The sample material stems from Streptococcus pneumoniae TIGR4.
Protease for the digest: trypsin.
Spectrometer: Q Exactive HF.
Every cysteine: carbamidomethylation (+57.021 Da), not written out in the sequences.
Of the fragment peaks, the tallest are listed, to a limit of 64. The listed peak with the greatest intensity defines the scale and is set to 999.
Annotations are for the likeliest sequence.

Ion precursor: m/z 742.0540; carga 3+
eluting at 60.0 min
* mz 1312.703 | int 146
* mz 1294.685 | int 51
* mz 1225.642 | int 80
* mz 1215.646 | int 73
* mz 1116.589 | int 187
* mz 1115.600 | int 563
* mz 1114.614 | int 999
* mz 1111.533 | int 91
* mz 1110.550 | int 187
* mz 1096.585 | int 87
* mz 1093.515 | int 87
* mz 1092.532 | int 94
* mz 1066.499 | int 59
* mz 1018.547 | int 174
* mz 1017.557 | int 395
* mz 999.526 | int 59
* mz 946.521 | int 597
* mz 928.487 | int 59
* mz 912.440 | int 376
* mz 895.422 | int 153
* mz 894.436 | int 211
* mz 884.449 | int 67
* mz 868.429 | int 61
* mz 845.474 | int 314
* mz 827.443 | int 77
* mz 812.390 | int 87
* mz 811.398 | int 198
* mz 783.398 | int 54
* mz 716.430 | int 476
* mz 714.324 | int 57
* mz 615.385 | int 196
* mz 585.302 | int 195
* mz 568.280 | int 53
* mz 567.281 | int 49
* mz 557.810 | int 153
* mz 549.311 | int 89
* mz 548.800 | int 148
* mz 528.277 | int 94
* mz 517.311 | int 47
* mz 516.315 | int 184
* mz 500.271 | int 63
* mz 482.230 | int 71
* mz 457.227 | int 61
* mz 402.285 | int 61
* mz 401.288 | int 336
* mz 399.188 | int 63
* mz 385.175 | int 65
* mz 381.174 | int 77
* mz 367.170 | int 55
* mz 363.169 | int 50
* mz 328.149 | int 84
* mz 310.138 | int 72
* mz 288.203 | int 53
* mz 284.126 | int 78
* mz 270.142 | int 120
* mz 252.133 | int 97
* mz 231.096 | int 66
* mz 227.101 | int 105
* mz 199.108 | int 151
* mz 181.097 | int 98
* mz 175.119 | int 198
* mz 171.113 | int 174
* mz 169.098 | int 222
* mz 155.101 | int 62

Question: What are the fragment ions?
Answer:
- int(PA), 169.098
- int(TP-28), 171.113
- y1, 175.119
- int(TP-18), 181.097
- int(TP), 199.108
- int(PE), 227.101
- int(ET), 231.096
- int(GPE), 284.126
- y2, 288.203
- int(PET-18), 310.138
- int(PET), 328.149
- int(GPET), 385.175
- int(PATE), 399.188
- y3, 401.288
- y9-18^2, 500.271
- y4, 516.315
- b5, 528.277
- y10-18^2, 548.800
- y10^2, 557.810
- b6-18, 567.281
- b6-17, 568.280
- b6, 585.302
- y5, 615.385
- y6, 716.430
- a8, 783.398
- b8, 811.398
- y7, 845.474
- y17^2, 884.449
- b9-18, 894.436
- b9-17, 895.422
- b9, 912.440
- y8, 946.521
- y9, 1017.557
- b11-18, 1092.532
- b11-17, 1093.515
- b11, 1110.550
- y10, 1114.614
- y11, 1215.646
- y12-18, 1294.685
- y12, 1312.703

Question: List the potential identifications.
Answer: KAEQAGPETPTPATETVDIIR (very strong)

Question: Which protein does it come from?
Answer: Endolytic murein transglycosylase (mltG, Q8CYJ8), residues 142 to 162.

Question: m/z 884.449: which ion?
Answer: The peak at m/z 884.449 belongs to y17^2, i.e. the last 17 residues (AGPETPTPATETVDIIR), charge 2+.

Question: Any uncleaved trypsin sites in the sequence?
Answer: 1 found, after K1.